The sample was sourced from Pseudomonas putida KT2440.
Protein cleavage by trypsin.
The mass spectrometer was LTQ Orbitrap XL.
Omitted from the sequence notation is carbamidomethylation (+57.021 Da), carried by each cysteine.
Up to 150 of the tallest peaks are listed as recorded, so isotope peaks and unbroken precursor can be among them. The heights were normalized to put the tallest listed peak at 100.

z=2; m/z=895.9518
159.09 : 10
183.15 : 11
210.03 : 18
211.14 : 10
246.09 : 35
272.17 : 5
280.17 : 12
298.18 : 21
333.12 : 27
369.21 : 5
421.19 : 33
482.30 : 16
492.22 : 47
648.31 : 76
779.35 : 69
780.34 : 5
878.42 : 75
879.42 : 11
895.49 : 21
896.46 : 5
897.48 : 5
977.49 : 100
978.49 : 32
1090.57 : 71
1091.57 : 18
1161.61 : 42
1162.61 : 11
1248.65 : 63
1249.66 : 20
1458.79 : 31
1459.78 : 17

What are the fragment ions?
421.19 (y4); 492.22 (y5 +A); 648.31 (y7 +GV); 779.35 (y8 +M); 878.42 (y9 +V); 977.49 (y10 +V); 1090.57 (y11 +I); 1161.61 (y12 +A); 1248.65 (y13 +S); 1458.79 (y15 +PL); 246.09 (b2 +MN); 333.12 (b3 +S); 183.15 (internal PL-28); 211.14 (internal PL); 280.17 (internal SPL-18); 298.18 (internal SPL); 482.30 (internal PLSAI); 879.42 (y9 iso1); 978.49 (y10 iso1); 1091.57 (y11 iso1); 1162.61 (y12 iso1); 1249.66 (y13 iso1); 1459.78 (y15 iso1)

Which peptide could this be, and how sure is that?
MNSPLSAIVVMGVAGCGK
Probability: 99%

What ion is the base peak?
The ion observed at m/z 977.49 is y10. It represents the last 10 residues (VVMGVAGCGK), charge 1+.

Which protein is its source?
Gluconokinase (gnuK, Q88HE4), residues 1 to 18.